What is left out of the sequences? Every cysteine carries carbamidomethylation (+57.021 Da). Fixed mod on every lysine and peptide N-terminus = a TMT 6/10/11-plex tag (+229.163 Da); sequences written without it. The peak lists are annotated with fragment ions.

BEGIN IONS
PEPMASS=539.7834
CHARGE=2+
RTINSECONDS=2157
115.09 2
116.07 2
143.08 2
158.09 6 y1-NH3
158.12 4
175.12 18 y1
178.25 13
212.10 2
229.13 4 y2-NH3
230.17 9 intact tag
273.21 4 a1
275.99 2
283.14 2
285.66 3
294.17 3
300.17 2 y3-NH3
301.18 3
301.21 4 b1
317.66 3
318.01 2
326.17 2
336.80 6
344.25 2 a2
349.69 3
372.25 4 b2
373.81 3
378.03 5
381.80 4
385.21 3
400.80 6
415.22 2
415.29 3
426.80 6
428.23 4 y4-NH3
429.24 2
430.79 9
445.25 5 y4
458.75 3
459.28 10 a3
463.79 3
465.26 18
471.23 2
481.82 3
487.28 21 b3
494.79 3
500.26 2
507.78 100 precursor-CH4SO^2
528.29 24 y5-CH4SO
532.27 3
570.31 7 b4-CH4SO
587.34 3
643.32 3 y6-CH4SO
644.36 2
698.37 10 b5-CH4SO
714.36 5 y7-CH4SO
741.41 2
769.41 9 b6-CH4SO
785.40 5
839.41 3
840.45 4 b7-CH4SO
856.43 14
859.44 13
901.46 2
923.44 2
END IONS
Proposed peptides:
1. AADM[Oxidation]QAAR	0.99
Elemental formula: C40[13C]4H76N13[15N]O15S | Precursor error: +7.7 ppm | Intensity explained: 59% | Backbone bonds with an ion: 5 of 7 | Observed mass: 1077.552 Da

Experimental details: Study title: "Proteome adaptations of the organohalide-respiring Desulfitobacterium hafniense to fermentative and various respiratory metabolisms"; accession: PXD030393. Taxon: Desulfitobacterium hafniense DCB-2. The digestion used trypsin. The peptide ions were fragmented by HCD; the mass spectrometer was Orbitrap Fusion Lumos.